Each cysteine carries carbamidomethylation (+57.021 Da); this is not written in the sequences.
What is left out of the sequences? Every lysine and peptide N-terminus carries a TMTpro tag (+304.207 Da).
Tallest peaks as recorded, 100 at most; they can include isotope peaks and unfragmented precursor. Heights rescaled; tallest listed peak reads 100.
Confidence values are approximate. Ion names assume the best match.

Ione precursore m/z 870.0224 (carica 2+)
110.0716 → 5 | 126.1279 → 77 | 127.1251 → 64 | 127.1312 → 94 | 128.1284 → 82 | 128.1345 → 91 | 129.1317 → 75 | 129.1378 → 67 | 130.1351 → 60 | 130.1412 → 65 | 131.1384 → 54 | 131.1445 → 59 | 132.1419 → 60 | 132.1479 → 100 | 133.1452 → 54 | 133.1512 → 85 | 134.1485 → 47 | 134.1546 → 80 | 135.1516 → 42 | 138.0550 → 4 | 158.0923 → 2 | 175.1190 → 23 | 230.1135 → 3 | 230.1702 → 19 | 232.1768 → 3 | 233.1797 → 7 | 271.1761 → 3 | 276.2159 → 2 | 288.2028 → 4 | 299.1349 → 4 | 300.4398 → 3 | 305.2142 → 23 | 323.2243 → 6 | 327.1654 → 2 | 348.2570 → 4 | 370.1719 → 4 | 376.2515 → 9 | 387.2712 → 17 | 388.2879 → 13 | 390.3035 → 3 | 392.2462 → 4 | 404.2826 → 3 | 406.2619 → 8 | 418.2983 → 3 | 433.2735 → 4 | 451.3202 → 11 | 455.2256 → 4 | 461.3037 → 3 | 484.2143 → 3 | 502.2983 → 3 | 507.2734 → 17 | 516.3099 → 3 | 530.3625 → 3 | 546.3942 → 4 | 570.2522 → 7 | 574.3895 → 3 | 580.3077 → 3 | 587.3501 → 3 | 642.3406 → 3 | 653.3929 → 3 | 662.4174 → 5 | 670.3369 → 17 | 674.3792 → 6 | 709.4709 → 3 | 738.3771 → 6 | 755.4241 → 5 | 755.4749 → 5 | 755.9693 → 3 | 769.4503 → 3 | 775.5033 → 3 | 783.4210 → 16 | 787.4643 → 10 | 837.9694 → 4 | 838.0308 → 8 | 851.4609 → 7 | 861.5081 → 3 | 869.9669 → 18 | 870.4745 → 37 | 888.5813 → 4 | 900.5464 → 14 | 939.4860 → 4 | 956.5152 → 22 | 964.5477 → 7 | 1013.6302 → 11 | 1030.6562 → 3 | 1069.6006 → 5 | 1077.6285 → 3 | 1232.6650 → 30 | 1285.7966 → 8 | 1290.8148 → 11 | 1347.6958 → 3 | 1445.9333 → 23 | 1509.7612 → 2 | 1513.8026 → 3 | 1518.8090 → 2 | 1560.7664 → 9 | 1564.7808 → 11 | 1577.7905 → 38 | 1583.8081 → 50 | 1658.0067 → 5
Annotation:
126.13	reporter ion
127.13	reporter ion
127.13	reporter ion
128.13	reporter ion
128.13	reporter ion
129.13	reporter ion
129.14	reporter ion
130.14	reporter ion
130.14	reporter ion
131.14	reporter ion
131.14	reporter ion
132.14	reporter ion
132.15	reporter ion
133.15	reporter ion
133.15	reporter ion
134.15	reporter ion
134.15	reporter ion
135.15	reporter ion
230.11	y2
305.21	whole tag
348.26	a1
376.25	b1
433.27	b2
516.31	b3-CH4SO
580.31	b3
587.35	b4-CH4SO
662.42	y3
674.38	b5-CH4SO
738.38	b5
755.47	b9++
775.50	y4
787.46	b6-CH4SO
851.46	b6
861.51	prec-NH3++
888.58	y5
900.55	b7-CH4SO
964.55	b7
1013.63	b8-CH4SO
1077.63	b8
1445.93	b9-CH4SO
Putative peptide: AGM(ox)ASIILKPN
Match confidence: 90%
Modifications: oxidation on M3; Monoisotopic mass: 1738.0308 Da; Precursor mass error: -0.3 ppm; Intensity explained: 73%; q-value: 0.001; Protein match: Long-chain fatty acid transport protein 6 (SLC27A6, Q9Y2P4); Position in protein: 523-533; Taxon: Homo sapiens; Observed mass: 1738.030 Da; Cleavage: one end was not made by the enzyme

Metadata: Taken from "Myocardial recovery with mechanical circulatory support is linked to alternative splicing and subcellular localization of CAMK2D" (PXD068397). The sample was prepared from Homo sapiens. Protein cleavage by trypsin. Run on Q Exactive HF-X. The software merged each recognised isotope cluster into one peak at charge 1.